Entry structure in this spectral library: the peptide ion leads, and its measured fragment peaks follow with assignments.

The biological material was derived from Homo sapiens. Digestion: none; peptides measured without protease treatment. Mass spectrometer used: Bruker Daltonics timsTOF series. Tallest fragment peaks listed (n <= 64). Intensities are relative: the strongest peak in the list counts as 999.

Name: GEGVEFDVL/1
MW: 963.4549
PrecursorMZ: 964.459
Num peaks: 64
244.089 61 b3
315.162 95 a4
343.154 113 b4
374.127 145 int(EFD-H2O)
392.139 308 int(EFD)
397.187 90
409.174 76
415.179 87 int(EGVE)
426.192 74
427.183 114
441.171 56
444.206 252 a5
445.201 146
455.194 63
458.181 61
463.215 65
464.218 85
472.200 113 b5
473.201 198
491.207 280 int(VEFD)
494.263 81
503.191 62
517.219 64
526.245 77
529.256 73
530.217 141
541.225 88
548.231 160
557.258 62
560.229 78
563.231 56
569.212 69
571.267 64
573.247 66
578.218 84
587.227 70
591.273 373 a6
601.254 133 b6-H2O
602.297 52
617.207 66
619.266 355 b6
622.302 146 y5
632.252 82
647.296 225
650.277 74
659.289 157
671.268 72
676.321 71
677.272 147
686.293 312
688.286 244
690.243 60
698.269 55
704.331 91
706.298 131 a7
716.280 521 b7-H2O
734.296 986 b7
778.399 59 y7
787.362 55
788.351 99
805.369 393 a8
815.351 292 b8-H2O
833.359 999 b8
946.455 98 precursor-H2O
Posterior probability: 99%

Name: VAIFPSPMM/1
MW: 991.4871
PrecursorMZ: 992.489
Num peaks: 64
281.092 17 y2
282.108 20
284.191 49 b3
311.085 16
316.126 20 int(SPM)
332.190 25 int(AIF)
337.178 17
353.252 14
360.158 20
378.146 443 y3
386.193 17
399.201 17
403.265 36 a4
413.177 57 int(PSPM)
415.203 17
431.262 60 b4
432.159 28
445.244 36 int(IFPS)
447.163 24 y4-H2O
457.231 25
465.183 158 y4
468.276 21
475.169 40
491.193 19
499.175 33
500.295 47
514.288 16
516.169 16
522.173 15
528.303 27 b5
544.221 101 y5-H2O
550.237 15
552.305 16
556.332 21
562.231 999 y5
570.322 26
578.262 18
587.345 29 a6
594.328 21
597.338 99 b6-H2O
611.212 20
615.340 86 b6
626.215 15
643.269 14
655.294 14
662.211 19
688.331 24
691.284 30 y6-H2O
694.362 15 b7-H2O
701.368 14
709.298 456 y6
711.294 20
712.401 25 b7
716.356 19
767.446 24
815.331 17
822.379 24 y7
823.388 47
843.446 37 b8
844.439 90
901.498 18
956.255 13
957.465 15
974.477 28 precursor-H2O
Posterior probability: 99%

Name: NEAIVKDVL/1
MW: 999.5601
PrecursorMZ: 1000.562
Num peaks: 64
231.168 19 y2
244.089 44 b2
251.112 18
256.410 24
284.193 21 int(AIV)
298.166 37
314.163 26 int(EAI)
315.124 138 b3
341.248 19 int(IVK)
348.175 20
360.080 20
369.174 41
389.174 19
400.206 57
402.224 21
411.203 34
414.260 31
421.083 23
424.209 20
428.208 506 b4
442.262 22 int(VKDV)
456.264 59 y4-H2O
469.281 18
474.287 398 y4
482.216 18
499.293 22
503.010 23
527.283 332 b5
527.605 19
530.228 25
541.273 21
555.355 55 y5-H2O
556.338 19 y5-NH3
573.360 377 y5
589.302 17
617.194 19
623.254 21
626.380 52
648.295 25
654.248 34
655.362 59 b6
668.333 33
686.456 61 y6
694.159 24
698.404 24
752.386 112 b7-H2O
753.363 53 b7-NH3
756.419 17
757.483 97 y7
770.052 19
770.398 652 b7
777.301 19
810.435 18
839.434 18
841.474 102 a8
843.480 24
868.266 18
869.466 999 b8
887.534 27
965.517 23
982.563 170 precursor-H2O
983.544 42 precursor-NH3
1002.469 29
1006.280 21
Posterior probability: 99%

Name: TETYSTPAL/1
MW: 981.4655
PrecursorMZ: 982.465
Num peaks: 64
231.093 57 b2
237.114 49
286.164 62
300.184 381 y3
314.127 193
332.140 187 b3
334.137 107
366.129 73
383.149 50
398.148 56
401.229 381 y4
412.189 55
417.172 93
422.155 64
435.185 154
445.167 70
449.203 68 int(YSTP)
451.168 65
452.245 236
453.241 125
458.181 83
463.170 125
467.211 269 a4
477.191 310 b4-H2O
481.197 67
484.182 172
491.206 50
495.208 157 b4
498.243 103
500.224 89
502.211 213
518.226 91
519.212 178
523.216 62
526.258 86
536.249 88
546.213 90
551.293 69
564.222 141 b5-H2O
577.207 90
582.231 140 b5
602.246 87
603.234 141
612.228 66
619.271 171
620.264 51
621.252 119
629.253 290
647.262 999
651.332 82 y6
655.289 91 a6
665.272 539 b6-H2O
680.321 199
683.283 309 b6
698.314 137
700.340 68
716.358 80
752.376 125 y7
783.419 95
815.347 66
833.372 106 b8-H2O
851.371 125 b8
946.443 326
965.473 71
Posterior probability: 99%